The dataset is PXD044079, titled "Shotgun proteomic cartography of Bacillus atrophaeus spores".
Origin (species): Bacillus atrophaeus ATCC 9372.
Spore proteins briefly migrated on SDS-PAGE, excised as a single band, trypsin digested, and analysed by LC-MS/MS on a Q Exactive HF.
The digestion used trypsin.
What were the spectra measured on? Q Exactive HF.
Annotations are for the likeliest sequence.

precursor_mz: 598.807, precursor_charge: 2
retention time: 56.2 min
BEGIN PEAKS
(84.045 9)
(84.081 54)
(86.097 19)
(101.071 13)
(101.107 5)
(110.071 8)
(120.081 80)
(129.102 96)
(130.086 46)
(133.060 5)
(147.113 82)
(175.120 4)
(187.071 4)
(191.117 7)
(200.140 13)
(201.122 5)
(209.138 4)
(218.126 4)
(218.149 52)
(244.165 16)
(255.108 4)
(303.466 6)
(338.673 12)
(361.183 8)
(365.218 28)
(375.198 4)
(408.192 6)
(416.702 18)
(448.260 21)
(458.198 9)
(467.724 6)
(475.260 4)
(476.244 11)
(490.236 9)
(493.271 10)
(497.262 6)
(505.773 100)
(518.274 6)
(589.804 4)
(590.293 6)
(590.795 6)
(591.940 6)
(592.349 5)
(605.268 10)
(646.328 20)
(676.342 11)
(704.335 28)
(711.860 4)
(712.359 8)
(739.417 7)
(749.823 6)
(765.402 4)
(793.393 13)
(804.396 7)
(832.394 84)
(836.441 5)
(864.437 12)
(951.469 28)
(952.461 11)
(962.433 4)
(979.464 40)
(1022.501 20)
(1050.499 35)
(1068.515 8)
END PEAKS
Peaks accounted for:
505.773  y8 2+
129.102  y1-H2O
832.394  b7
147.113  y1
120.081  imm(F)
84.081  imm(K-NH3)
218.149  y2
130.086  y1-NH3
979.464  b8
1050.499  b9
365.218  y3
951.469  a8
704.335  b6
448.260  y7 2+
1022.501  a9
416.702  b7 2+
101.071  imm(Q)
200.140  y2-H2O
676.342  a6
605.268  b5
493.271  y4
490.236  b8 2+
84.045  imm(Q-NH3)
458.198  b4
739.417  y6
804.396  a7
497.262  y8-NH3 2+
518.274  internal DRFV
590.795  prec-NH3 2+ iso1
590.293  prec-NH3 2+
592.349  y5
201.122  y2-NH3
101.107  imm(K)
187.071  b2
962.433  b8-NH3
589.804  prec-H2O 2+
Likeliest peptide: ADDRFVQFAK 99%
Modifications: none
Elemental formula: C54H81N15O16
Explained intensity: 81%
Cleavages seen: 8 of 9
Stretches of unproven order: A1-D2